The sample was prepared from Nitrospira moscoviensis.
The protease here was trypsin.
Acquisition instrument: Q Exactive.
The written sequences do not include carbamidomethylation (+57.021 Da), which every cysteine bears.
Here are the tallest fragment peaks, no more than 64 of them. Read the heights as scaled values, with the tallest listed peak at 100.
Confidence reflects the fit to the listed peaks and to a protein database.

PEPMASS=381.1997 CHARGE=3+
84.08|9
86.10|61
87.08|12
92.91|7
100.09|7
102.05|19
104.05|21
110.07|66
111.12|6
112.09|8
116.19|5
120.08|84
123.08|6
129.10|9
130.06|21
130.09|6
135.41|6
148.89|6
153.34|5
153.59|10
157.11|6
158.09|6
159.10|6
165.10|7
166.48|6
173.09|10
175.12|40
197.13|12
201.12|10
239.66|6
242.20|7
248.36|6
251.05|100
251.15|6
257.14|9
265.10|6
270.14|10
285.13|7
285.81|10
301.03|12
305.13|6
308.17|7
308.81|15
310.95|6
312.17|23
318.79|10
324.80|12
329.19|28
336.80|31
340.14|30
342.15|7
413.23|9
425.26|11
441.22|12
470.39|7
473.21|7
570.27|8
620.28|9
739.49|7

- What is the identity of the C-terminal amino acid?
  R (arginine).

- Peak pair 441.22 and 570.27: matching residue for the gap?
  For a gap of 129.05, the match is glutamate (E), with residue mass 129.04.

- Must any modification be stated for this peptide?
  No, none to report.

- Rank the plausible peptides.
  HFGVEFIHR [secure]

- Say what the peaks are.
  {"86.10": "immonium L/I", "102.05": "immonium E", "110.07": "immonium H", "112.09": "immonium R-NH3", "120.08": "immonium F", "157.11": "y_1-H2O", "158.09": "y_1-NH3", "175.12": "y_1", "257.14": "a_2", "285.13": "b_2", "312.17": "y_2", "342.15": "b_3", "413.23": "a_4", "425.26": "y_3", "441.22": "b_4", "570.27": "b_5"}

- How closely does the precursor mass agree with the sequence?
  The theoretical m/z is 381.2016, which gives an error of -4.9 ppm.

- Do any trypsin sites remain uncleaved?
  Missed cleavages: none.

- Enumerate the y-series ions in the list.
  y1, y2 and y3.

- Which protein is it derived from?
  Response regulatory domain-containing protein (NITMOv2_0528, A0A0K2G7Y6), residues 71 to 79.